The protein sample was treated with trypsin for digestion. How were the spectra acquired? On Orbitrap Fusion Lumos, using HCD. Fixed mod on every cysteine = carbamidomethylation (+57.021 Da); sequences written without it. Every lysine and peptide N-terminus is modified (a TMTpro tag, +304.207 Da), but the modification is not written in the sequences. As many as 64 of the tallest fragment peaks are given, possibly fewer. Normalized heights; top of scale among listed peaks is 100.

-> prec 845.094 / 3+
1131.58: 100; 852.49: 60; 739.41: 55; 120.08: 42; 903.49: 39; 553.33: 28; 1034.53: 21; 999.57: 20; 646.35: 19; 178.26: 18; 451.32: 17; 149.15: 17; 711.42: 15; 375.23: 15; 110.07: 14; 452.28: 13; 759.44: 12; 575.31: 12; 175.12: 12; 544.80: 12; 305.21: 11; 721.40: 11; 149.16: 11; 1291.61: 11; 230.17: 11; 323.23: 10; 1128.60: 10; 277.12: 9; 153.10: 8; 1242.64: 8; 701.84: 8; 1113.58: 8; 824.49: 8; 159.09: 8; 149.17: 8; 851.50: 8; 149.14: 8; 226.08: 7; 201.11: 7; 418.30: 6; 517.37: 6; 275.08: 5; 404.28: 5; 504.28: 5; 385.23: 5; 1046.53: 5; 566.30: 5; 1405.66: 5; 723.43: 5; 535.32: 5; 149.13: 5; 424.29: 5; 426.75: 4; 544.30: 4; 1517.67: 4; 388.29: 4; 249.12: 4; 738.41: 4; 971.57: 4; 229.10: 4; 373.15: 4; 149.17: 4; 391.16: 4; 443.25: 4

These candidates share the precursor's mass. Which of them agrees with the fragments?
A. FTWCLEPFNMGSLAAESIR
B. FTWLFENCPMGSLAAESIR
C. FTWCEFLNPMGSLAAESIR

B
b and y ion matches: 11 for A, 19 for B and 13 for C.

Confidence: 0.99
Explained peaks:
- imm F, 120.08
- imm W, 159.09
- y1, 175.12
- int PM-CO, 201.11
- int PM, 229.10
- int FE-CO, 249.12
- int NC, 275.08
- int FE, 277.12
- cleaved tag, 305.21
- int PMGS, 373.15
- y3, 375.23
- int FEN, 391.16
- a1, 424.29
- b1, 452.28
- y4, 504.28
- b2-H2O, 535.32
- b2, 553.33
- y11²⁺, 566.30
- y5, 575.31
- y6, 646.35
- a3, 711.42
- b3-H2O, 721.40
- b3, 739.41
- y7, 759.44
- a4, 824.49
- b4, 852.49
- y9, 903.49
- a5, 971.57
- b5, 999.57
- y10, 1034.53
- y11-H2O, 1113.58
- b6, 1128.60
- y11, 1131.58
- b7, 1242.64
- y12, 1291.61
- y13, 1405.66
- y14-NH3, 1517.67